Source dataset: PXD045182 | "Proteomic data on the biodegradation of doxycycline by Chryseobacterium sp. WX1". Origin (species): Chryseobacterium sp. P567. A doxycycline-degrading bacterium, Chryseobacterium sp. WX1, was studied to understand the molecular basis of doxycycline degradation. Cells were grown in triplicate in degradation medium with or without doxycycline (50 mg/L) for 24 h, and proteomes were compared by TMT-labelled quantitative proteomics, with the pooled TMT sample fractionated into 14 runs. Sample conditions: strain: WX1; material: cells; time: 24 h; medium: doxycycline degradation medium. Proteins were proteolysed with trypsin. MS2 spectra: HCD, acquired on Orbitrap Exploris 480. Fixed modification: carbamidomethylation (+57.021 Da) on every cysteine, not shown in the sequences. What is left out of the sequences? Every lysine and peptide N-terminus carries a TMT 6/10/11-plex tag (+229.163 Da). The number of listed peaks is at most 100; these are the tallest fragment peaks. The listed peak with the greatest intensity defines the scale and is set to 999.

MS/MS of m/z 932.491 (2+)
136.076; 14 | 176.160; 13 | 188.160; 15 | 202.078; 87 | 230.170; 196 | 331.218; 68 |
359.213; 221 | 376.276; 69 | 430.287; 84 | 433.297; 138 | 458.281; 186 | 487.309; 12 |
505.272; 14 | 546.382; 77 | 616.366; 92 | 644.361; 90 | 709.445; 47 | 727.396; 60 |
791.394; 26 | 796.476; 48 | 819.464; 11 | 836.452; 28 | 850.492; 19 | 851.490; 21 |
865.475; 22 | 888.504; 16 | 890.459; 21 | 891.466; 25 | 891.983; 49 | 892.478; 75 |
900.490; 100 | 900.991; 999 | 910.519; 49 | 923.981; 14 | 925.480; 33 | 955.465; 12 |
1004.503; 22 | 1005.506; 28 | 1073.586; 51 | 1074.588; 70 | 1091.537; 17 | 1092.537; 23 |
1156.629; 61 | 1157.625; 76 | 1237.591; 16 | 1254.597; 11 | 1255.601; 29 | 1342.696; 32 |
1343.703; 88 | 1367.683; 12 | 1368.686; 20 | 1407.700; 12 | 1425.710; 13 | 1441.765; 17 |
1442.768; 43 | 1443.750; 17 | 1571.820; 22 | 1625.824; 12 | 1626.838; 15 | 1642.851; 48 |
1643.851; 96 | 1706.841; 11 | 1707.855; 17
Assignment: EVWM(+15.99)YNSYLGK
Confidence: 0.99
Lower-ranked matches: none
PTMs: oxidation on M4
Formula: C81[13C]8H132N16[15N]2O23S
Explained intensity: 47%
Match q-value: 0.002
Precursor neutral mass: 1862.967 Da
Order not fixed by the main ion series: none
Fragment matches:
* 136.076 = imm. Y
* 230.170 = tag ion
* 331.218 = a1
* 359.213 = b1
* 376.276 = y1
* 430.287 = a2
* 433.297 = y2
* 458.281 = b2
* 546.382 = y3
* 616.366 = a3
* 644.361 = b3
* 709.445 = y4
* 727.396 = b4-CH4SO
* 791.394 = b4
* 796.476 = y5
* 890.459 = b5-CH4SO
* 900.490 = p-CH4SO++
* 910.519 = y6
* 923.981 = p-NH3++
* 1004.503 = b6-CH4SO
* 1005.506 = b6-CH4SO M+1
* 1073.586 = y7
* 1091.537 = b7-CH4SO
* 1092.537 = b7-CH4SO M+1
* 1254.597 = b8-CH4SO
* 1342.696 = y9-CH4SO
* 1367.683 = b9-CH4SO
* 1368.686 = b9-CH4SO M+1
* 1441.765 = y10-CH4SO